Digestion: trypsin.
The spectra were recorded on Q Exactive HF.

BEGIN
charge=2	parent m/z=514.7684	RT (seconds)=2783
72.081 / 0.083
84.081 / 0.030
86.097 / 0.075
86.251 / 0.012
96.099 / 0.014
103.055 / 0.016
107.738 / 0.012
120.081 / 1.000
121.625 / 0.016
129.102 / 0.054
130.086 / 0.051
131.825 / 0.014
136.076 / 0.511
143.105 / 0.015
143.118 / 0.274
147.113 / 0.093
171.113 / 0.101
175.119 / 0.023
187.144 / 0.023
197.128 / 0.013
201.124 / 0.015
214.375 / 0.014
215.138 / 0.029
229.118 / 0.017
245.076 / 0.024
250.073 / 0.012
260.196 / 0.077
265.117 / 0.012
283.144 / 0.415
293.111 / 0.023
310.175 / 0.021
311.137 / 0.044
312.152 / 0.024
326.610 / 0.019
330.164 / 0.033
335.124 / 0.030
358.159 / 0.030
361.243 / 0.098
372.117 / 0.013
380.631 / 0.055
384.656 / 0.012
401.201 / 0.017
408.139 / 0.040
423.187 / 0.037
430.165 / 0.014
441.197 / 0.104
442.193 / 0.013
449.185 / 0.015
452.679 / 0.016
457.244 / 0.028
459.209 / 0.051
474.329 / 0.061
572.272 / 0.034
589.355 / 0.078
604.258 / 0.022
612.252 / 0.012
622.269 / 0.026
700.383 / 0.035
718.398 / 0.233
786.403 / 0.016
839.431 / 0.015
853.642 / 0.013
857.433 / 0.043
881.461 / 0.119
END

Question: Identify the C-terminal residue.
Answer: K, lysine.

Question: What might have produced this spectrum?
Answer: FYEDITIK
Confidence: 99%
Also possible: n/a

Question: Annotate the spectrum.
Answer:
120.081  immonium F
136.076  immonium Y
283.144  a2
718.398  y6
881.461  y7
361.243  y3
147.113  y1
589.355  y5
260.196  y2
86.097  immonium L/I
474.329  y4
129.102  y1-H2O
459.209  internal-EDIT
130.086  y1-NH3
311.137  b2
408.139  internal-YED
700.383  y6-H2O
330.164  internal-DIT
84.081  immonium K-NH3
358.159  internal-EDI
215.138  internal-IT
245.076  internal-ED
293.111  internal-YE
187.144  internal-IT-CO
229.118  internal-DI
201.124  internal-DI-CO
197.128  internal-IT-H2O
265.117  internal-YE-CO

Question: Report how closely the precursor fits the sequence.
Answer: The calculated m/z equals 514.7686; accordingly, the error equals -0.4 ppm.

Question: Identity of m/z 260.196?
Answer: That's y2 at m/z 260.196, in other words the last 2 residues (IK), charge 1+.